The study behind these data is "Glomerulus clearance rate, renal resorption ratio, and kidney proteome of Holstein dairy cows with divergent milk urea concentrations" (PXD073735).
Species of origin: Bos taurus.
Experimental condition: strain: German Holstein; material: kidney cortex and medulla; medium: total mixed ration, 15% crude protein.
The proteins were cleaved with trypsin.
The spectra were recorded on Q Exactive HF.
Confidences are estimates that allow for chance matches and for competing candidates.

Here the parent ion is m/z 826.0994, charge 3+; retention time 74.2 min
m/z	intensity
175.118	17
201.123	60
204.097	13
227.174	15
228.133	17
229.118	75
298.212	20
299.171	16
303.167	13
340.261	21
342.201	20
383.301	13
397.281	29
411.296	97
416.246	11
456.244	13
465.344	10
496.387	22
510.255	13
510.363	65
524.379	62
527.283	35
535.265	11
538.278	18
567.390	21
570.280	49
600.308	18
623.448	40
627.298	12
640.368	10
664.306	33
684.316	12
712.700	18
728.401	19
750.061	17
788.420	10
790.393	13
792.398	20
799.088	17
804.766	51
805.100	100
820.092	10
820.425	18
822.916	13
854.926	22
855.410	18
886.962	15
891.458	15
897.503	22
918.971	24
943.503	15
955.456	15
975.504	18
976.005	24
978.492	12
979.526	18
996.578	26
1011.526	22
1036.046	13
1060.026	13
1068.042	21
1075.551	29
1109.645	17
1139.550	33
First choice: DLLNALKEVINNPSYKENVM[Oxidation]R
Match probability: 0.99
Modified residues: oxidation on M20
Monoisotopic mass: 2475.2792 Da
Mass error: -1.1 ppm
Intensity explained: 62%
Neutral mass: 2475.276 Da
Ion assignments:
175.118	y1
201.123	a2
229.118	b2
299.171	int(LNA)
342.201	b3
456.244	b4
510.255	b5-NH3
527.283	b5
535.265	y4
538.278	y9-CH4SO^2
570.280	y9^2
600.308	y5-CH4SO
627.298	y10^2
640.368	b6
664.306	y5
684.316	y11^2
728.401	y6-CH4SO
750.061	y19^3
790.393	y13^2
792.398	y6
804.766	parent-CH4SO^3
805.100	parent-CH4SO^3 13C
820.092	parent-H2O^3
820.425	parent-NH3^3
822.916	y14-CH4SO^2
854.926	y14^2
886.962	y15-CH4SO^2
897.503	b8
918.971	y15^2
943.503	y16-CH4SO^2
955.456	y7
975.504	y16^2
976.005	y16^2 13C
978.492	y8-CH4SO
996.578	b9
1036.046	y18-CH4SO^2
1068.042	y18^2
1075.551	y9-CH4SO
1109.645	b10
1139.550	y9